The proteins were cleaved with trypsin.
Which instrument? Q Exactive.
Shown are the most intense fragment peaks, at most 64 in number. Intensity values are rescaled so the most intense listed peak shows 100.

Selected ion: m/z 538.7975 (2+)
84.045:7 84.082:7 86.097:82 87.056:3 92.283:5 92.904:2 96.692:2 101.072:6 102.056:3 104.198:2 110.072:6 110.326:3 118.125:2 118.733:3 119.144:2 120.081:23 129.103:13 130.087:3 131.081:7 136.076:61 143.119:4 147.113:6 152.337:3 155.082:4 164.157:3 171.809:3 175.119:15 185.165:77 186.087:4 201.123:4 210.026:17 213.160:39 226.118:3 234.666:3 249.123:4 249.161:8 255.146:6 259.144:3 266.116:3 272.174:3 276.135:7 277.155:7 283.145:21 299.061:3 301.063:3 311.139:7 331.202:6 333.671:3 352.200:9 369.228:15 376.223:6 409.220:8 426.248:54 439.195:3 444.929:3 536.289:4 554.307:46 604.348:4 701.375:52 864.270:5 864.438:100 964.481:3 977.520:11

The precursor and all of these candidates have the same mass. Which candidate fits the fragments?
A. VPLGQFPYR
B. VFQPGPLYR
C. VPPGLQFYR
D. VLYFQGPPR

D = VLYFQGPPR. Ion matches (b and y): 2 for A, 2 for B, 2 for C and 10 for D.

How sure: confident, 99%
Annotated peaks: 84.045 (imm Q-NH3) | 86.097 (imm L/I) | 101.072 (imm Q) | 120.081 (imm F) | 136.076 (imm Y) | 155.082 (internal GP) | 175.119 (y1) | 185.165 (a2) | 186.087 (internal QG) | 213.160 (b2) | 249.161 (internal LY-CO) | 255.146 (y2-NH3) | 272.174 (y2) | 276.135 (internal FQ) | 277.155 (internal LY) | 283.145 (internal YF-CO) | 311.139 (internal YF) | 352.200 (y3-NH3) | 369.228 (y3) | 376.223 (b3) | 409.220 (y4-NH3) | 426.248 (y4) | 554.307 (y5) | 701.375 (y6) | 864.438 (y7) | 977.520 (y8)